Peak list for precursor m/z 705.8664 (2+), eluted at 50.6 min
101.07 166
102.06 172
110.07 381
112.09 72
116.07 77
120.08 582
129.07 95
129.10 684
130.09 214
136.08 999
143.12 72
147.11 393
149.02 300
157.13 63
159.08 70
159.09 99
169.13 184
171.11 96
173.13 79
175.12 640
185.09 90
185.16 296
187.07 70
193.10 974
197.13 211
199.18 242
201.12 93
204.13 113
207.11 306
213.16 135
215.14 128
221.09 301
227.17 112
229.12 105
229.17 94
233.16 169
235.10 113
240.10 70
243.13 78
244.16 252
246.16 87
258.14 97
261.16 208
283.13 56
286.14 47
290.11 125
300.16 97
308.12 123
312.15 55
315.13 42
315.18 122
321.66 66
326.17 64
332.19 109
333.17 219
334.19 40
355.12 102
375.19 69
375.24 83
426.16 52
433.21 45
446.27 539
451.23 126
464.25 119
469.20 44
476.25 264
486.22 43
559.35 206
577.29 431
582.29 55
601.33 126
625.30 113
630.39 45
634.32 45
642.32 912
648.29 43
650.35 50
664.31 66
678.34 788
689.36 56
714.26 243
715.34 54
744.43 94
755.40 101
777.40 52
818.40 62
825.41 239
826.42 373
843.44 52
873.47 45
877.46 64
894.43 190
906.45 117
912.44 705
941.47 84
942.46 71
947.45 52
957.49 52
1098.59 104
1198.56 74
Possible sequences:
1) IVEQDALPPSGER, 90%
Mass error: +2.3 ppm
Share of listed intensity explained: 16%
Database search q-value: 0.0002
Observed mass: 1409.718 Da
Ion assignments: 175.12 y1 +R; 642.32 y6; 321.66 y6^2; 755.40 y7 +L; 941.47 y9 +DA; 1198.56 y11 +EQ; 213.16 b2 +IV; 625.30 y6-17; 185.16 a2; 101.07 Imm-Q; 102.06 Imm-E; 112.09 Imm-R-17

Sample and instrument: Species of origin: Schistosoma mansoni. Experimental condition: material: male posterior third (back end); time: adult, 45 days after mouse infection; sex: male. Proteolytic enzyme: trypsin.